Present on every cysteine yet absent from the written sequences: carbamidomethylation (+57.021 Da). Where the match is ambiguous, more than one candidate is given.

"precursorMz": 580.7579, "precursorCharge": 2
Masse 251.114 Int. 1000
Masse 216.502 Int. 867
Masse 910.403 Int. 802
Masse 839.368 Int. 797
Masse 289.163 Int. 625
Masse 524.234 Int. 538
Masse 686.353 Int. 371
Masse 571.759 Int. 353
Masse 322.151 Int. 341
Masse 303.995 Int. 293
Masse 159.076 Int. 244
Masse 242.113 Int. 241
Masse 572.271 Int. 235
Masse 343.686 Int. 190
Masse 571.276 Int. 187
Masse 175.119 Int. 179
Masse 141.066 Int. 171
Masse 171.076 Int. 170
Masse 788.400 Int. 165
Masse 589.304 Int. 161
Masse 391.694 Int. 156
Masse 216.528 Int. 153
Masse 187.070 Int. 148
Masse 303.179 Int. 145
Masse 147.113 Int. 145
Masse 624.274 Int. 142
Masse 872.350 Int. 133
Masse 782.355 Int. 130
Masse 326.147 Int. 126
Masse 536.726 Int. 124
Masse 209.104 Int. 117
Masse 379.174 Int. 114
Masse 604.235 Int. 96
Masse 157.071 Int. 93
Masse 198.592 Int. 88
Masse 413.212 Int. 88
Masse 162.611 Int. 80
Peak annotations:
| m/z | ion |
|---|---|
| 175.119 | y1 +R |
| 289.163 | y2 +N |
| 624.274 | y5 +GYD |
| 839.368 | y8 +GGT |
| 910.403 | y9 +A |
| 524.234 | y10^2 +H |
| 251.114 | b2 +(ac)-AH |
| 322.151 | b3 +A |
| 379.174 | b4 +G |
| 872.350 | b9 |
| 571.759 | precursor-H2O^2 |
| 141.066 | int. GT-H2O |
| 159.076 | int. GT |
| 209.104 | int. HA |
Peptide: (ac)-AHAGGTGYDNR
ID confidence: high, 99%
Modified residues: acetylation on the N-terminus
Molecular formula: C47H69N17O18
Theoretical neutral mass: 1159.5006 Da
Mass error: +0.5 ppm
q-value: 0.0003
Protein match: Apoptosis regulator Bcl-2 (BCL2, O02718)
Observed mass: 1159.501 Da
Order taken from the database: G5-T6, G7-D9

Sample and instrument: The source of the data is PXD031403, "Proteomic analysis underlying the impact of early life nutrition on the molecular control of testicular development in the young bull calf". Origin (species): Bos taurus. Recorded for this sample: material: testes parenchyma. Digestion protease: trypsin. Tandem mass spectra were obtained on Q Exactive by means of HCD fragmentation.